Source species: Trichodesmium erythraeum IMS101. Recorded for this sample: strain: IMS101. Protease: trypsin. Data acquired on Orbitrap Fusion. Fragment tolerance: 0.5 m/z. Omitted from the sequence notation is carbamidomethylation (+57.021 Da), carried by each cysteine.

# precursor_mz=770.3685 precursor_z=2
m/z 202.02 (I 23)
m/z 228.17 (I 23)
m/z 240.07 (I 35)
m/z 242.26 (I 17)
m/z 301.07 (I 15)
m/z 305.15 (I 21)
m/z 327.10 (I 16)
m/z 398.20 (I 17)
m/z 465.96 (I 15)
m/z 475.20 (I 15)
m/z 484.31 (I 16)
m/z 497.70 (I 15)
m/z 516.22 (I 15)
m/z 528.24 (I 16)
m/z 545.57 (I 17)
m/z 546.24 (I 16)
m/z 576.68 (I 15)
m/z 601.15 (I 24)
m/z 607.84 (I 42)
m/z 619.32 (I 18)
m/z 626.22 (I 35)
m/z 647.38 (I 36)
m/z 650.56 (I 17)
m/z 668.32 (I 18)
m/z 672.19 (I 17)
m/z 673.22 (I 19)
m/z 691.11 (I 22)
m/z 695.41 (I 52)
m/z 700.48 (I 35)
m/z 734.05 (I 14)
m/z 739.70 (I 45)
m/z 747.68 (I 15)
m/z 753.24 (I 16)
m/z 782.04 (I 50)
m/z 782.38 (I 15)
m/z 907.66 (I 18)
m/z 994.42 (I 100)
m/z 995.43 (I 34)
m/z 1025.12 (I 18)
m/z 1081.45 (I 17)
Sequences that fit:
1. GSINSSPN(+0.98)NYSITGK [0.75]
2. GSINSSPNN(+0.98)YSITGK [0.10]
The site of the modification is ambiguous.
Protein: 6,7-dimethyl-8-ribityllumazine synthase (ribH, Q115U3); Residues: 159-173; Organism: Trichodesmium erythraeum
Peaks accounted for for the first candidate: 240.07 is b3-H2O, 305.15 is y3, 497.70 is y9^2, 528.24 is b6-H2O, 546.24 is b6, 626.22 is b7-NH3, 668.32 is y6, 782.04 is y7, 994.42 is y9, 995.43 is y9+i, 1081.45 is y10